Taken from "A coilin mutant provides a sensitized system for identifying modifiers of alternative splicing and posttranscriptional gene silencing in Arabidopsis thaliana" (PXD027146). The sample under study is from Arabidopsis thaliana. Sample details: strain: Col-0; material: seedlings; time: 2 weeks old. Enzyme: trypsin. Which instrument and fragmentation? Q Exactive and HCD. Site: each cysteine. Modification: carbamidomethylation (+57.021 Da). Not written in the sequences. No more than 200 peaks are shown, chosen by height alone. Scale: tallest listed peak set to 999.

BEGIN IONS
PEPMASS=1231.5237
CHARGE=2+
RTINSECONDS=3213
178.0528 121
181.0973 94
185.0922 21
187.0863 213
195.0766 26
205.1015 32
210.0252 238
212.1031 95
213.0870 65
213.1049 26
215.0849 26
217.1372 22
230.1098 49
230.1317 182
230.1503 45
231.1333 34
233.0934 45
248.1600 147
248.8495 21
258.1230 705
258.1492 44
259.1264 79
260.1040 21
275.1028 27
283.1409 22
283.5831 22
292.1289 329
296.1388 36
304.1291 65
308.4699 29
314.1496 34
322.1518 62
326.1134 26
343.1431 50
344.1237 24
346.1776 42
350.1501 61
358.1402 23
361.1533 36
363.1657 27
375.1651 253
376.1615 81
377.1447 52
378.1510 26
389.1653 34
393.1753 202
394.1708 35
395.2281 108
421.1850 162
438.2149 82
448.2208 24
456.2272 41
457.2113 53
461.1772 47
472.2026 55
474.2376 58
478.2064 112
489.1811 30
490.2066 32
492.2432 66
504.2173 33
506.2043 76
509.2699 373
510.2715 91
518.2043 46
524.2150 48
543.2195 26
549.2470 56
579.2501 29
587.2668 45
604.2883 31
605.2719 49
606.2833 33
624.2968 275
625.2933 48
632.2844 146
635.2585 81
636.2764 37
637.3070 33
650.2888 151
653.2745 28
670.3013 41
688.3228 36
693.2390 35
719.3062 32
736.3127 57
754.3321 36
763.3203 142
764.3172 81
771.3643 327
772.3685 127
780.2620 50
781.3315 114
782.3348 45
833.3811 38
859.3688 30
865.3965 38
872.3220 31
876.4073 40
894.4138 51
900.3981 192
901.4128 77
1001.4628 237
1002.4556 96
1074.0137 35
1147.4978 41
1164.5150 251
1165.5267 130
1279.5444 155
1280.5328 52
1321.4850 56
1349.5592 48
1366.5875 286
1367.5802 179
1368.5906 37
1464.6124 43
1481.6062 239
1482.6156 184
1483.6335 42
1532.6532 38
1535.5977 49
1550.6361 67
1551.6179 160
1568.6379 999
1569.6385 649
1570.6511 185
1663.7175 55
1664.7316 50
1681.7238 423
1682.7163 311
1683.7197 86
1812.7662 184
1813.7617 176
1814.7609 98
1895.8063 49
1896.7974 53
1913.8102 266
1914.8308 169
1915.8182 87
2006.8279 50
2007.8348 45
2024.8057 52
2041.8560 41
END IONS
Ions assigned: 248.16 is y2 +TK | 395.23 is y3 +F | 509.27 is y4 +N | 624.30 is y5 +D | 771.36 is y6 +F | 900.40 is y7 +E | 1001.46 is y8 +T | 1164.52 is y9 +Y | 1279.54 is y10 +D | 1366.59 is y11 +S | 1481.61 is y12 +D | 1568.64 is y13 +S | 1681.72 is y14 +I | 1812.77 is y15 +M | 1913.81 is y16 +T | 2041.86 is y17 +Q | 258.12 is b2 +AW | 421.19 is b3 +Y | 549.25 is b4 +Q | 650.29 is b5 +T | 781.33 is b6 +M | 894.41 is b7 +I | 230.15 is y2-H2O | 492.24 is y4-NH3 | 606.28 is y5-H2O | 754.33 is y6-NH3 | 1147.50 is y9-NH3 | 1349.56 is y11-NH3 | 1550.64 is y13-H2O | 1551.62 is y13-NH3 | 1663.72 is y14-H2O | 1895.81 is y16-H2O | 632.28 is b5-H2O | 763.32 is b6-H2O | 876.41 is b7-H2O | 230.13 is a2 | 205.10 is internal TM-CO | 215.08 is internal TM-H2O | 233.09 is internal TM | 292.13 is internal YQ | 322.15 is internal WY-CO | 343.14 is internal QTM-H2O | 346.18 is internal TMI | 350.15 is internal WY | 361.15 is internal QTM | 363.17 is internal NFT | 375.17 is internal YQT-H2O | 377.14 is internal FDN | 393.18 is internal YQT | 474.24 is internal QTMI | 478.21 is internal WYQ | 524.22 is internal YQTM | 231.13 is a2 13C | 259.13 is b2 13C | 378.15 is internal FDN 13C | 510.27 is y4 13C | 764.32 is b6-H2O 13C | 772.37 is y6 13C | 782.33 is b6 13C | 1165.53 is y9 13C | 1367.58 is y11 13C | 1368.59 is y11 13C2 | 1482.62 is y12 13C | 1569.64 is y13 13C | 1570.65 is y13 13C2 | 1664.73 is y14-H2O 13C | 1682.72 is y14 13C | 1683.72 is y14 13C2 | 1813.76 is y15 13C | 1814.76 is y15 13C2 | 1896.80 is y16-H2O 13C
Candidate: AWYQTMISDSDYTEFDNFTK [99%]
Formula: C111H152N24O38S | Precursor error: -3.7 ppm | Bond coverage: 17 of 19 | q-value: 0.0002 | Residues the ladder does not order: A1-W2, T19-K20